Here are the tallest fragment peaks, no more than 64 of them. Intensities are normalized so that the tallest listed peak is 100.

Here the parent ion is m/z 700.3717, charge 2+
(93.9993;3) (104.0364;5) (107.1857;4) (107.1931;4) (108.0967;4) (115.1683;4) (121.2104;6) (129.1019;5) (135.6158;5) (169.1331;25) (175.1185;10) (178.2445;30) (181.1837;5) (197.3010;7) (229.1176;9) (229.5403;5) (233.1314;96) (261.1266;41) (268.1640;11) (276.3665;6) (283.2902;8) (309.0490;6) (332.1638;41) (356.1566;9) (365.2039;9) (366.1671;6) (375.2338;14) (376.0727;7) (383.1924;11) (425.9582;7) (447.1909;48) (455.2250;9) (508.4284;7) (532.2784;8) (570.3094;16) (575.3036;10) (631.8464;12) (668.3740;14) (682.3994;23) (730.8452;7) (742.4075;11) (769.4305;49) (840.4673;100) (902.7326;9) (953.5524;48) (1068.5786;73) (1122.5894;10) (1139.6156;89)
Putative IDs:
- M[+15.9949]IADIASGHISIR, probability 99%
Modified residues: oxidation on M1 | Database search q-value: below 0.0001 | From protein: 3-oxoacyl-[acyl-carrier-protein] synthase 2 (fabF, A0A2D3LI89) | Position in protein: 140-152 | Organism: Prevotella intermedia | Neutral mass: 1398.729 Da | Order not fixed by the main ion series: M1-I2, G8-I10, S11-I12
Peak identities: 840.4673 -> y8; 233.1314 -> a2; 1139.6156 -> y11; 1068.5786 -> y10; 769.4305 -> y7; 953.5524 -> y9; 447.1909 -> b4; 261.1266 -> b2; 332.1638 -> b3; 682.3994 -> y6; 570.3094 -> y11^2; 668.3740 -> precursor-CH4SO^2; 375.2338 -> y3; 383.1924 -> b4-CH4SO; 268.1640 -> b3-CH4SO; 175.1185 -> y1; 1122.5894 -> y11-NH3; 229.1176 -> int. DI

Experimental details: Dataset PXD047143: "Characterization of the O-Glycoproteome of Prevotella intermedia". Sample from Prevotella intermedia ATCC 25611 = DSM 20706. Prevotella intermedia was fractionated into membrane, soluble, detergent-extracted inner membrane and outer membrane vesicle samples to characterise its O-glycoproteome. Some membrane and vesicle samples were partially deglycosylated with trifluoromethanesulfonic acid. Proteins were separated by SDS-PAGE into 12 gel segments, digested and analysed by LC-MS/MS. Recorded for this sample: strain: ATCC 25611. Digest: trypsin. Source instrument: Orbitrap Fusion Lumos.